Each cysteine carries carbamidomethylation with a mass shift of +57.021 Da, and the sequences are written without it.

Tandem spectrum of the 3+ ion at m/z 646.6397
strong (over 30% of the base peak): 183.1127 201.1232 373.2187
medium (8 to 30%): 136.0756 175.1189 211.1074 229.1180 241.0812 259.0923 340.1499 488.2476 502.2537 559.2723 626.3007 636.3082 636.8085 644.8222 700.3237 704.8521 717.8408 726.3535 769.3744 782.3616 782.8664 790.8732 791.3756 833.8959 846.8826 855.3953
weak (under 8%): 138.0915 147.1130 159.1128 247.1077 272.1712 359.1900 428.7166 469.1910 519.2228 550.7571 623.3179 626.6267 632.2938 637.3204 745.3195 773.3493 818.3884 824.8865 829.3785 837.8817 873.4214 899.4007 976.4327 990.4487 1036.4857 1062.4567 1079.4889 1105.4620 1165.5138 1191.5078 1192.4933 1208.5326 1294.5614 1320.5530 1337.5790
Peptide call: EVEEYK(carb)NFRPDDPTR, 0.98
Modifications: carbamylation on K6; Species: Homo sapiens; Order not shown by the fragments: E1-V2, P10-D11, P13-T14
Explained peaks:
136.08: imm. Y
175.12: y1
201.12: a2
211.11: b2-H2O
229.12: b2
241.08: internal-EE-H2O
259.09: internal-EE
340.15: b3-H2O
373.22: y3
428.72: y7 2+
469.19: b4-H2O
488.25: y4
502.25: y8 2+
550.76: y9-NH3 2+
559.27: y9 2+
636.31: y10-NH3 2+
636.81: y10-NH3 2+ isotope
644.82: y10 2+
700.32: y6
717.84: y11-NH3 2+
726.35: y11 2+
782.36: y12-NH3 2+
782.87: y12-NH3 2+ isotope
790.87: y12 2+
791.38: y12 2+ isotope
846.88: y13-NH3 2+
855.40: y13 2+

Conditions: The biological source of the sample is Homo sapiens. The proteins were cleaved with trypsin. Fragmentation used: HCD.